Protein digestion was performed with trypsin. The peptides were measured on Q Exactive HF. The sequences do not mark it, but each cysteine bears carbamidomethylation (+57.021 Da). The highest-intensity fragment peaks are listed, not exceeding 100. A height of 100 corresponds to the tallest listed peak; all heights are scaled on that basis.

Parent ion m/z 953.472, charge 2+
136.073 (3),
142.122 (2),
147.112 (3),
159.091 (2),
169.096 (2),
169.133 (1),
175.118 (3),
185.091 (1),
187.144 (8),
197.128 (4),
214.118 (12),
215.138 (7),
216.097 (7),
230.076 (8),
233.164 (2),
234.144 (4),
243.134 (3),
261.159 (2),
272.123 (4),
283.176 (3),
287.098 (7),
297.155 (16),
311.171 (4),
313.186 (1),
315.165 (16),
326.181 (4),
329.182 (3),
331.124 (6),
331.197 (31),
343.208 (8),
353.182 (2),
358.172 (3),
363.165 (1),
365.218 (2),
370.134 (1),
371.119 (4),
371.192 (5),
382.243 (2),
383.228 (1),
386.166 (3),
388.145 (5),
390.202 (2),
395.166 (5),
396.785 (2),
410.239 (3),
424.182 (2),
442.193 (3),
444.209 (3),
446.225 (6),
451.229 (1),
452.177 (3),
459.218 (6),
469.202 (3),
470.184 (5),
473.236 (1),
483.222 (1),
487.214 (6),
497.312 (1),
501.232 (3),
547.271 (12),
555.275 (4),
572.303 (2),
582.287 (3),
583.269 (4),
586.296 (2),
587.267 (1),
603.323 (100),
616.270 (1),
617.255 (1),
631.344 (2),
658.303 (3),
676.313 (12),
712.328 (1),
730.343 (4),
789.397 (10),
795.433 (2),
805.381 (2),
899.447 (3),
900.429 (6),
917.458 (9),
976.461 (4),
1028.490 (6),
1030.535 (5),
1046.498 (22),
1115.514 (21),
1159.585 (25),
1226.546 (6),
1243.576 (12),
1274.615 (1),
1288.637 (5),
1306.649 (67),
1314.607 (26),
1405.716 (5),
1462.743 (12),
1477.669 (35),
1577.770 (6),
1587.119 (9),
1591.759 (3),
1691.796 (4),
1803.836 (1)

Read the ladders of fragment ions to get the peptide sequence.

Precursor (2+) at m/z 953.472: neutral mass 1904.929 Da.

Start at 19.018 (water plus a proton) and follow the y series from the C-terminus:
y1 147.112: +128.094 = K
y2 234.144: +87.032 = S
y3 331.197: +97.053 = P
y4 446.225: +115.028 = D
y5 547.271: +101.046 = T
y6 676.313: +129.042 = E
y7 789.397: +113.084 = L/I
y8 917.458: +128.061 = Q
y9 1046.498: +129.040 = E
y10 1159.585: +113.087 = L/I
y11 1306.649: +147.064 = F
y12 1405.716: +99.067 = V
y13 1462.743: +57.027 = G
y14 1577.770: +115.027 = D
y15 1691.796: +114.026 = N
The gap from the last y ion to the whole peptide (MH+) is 214.14, which corresponds to a gap (could be L/I + T, in either order)

b ladder, starting at 1.007 for a proton, read from the N-terminus:
b2 215.138: +214.131 = a gap (could be L/I + T, in either order)
b3 329.182: +114.044 = N
b4 444.209: +115.027 = D
b5 501.232: +57.023 = G

Putting the steps together: <gap 214.131>NDGVFLEQLETDPSK. This is not a full sequence. Any L could be I.

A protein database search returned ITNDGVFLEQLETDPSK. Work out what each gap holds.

The gap of 214.131 is IT, calculated 214.132.
Calculated mass 1904.937 Da; observed 1904.929 Da.

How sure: confident, 99%
Fragment matches: 147.112 [y1]; 234.144 [y2]; 331.197 [y3]; 446.225 [y4]; 547.271 [y5]; 676.313 [y6]; 789.397 [y7]; 917.458 [y8]; 1046.498 [y9]; 1159.585 [y10]; 1306.649 [y11]; 1405.716 [y12]; 1462.743 [y13]; 1577.770 [y14]; 1691.796 [y15]; 215.138 [b2]; 329.182 [b3]; 444.209 [b4]; 501.232 [b5]; 313.186 [y3-H2O]; 658.303 [y6-H2O]; 899.447 [y8-H2O]; 900.429 [y8-NH3]; 1028.490 [y9-H2O]; 1288.637 [y11-H2O]; 197.128 [b2-H2O]; 311.171 [b3-H2O]; 483.222 [b5-H2O]; 582.287 [b6-H2O]; 583.269 [b6-NH3]; 730.343 [b7-NH3]; 187.144 [a2]; 473.236 [a5]; 185.091 [int(PS)]; 216.097 [int(TN)]; 230.076 [int(ND)]; 233.164 [int(FL-CO)]; 243.134 [int(LE)]; 261.159 [int(FL)]; 272.123 [int(DGV)]; 287.098 [int(NDG)]; 331.124 [int(TND)]; 353.182 [int(LEQ-H2O)]; 371.192 [int(LEQ)]; 386.166 [int(NDGV)]; 388.145 [int(TNDG)]; 390.202 [int(FLE)]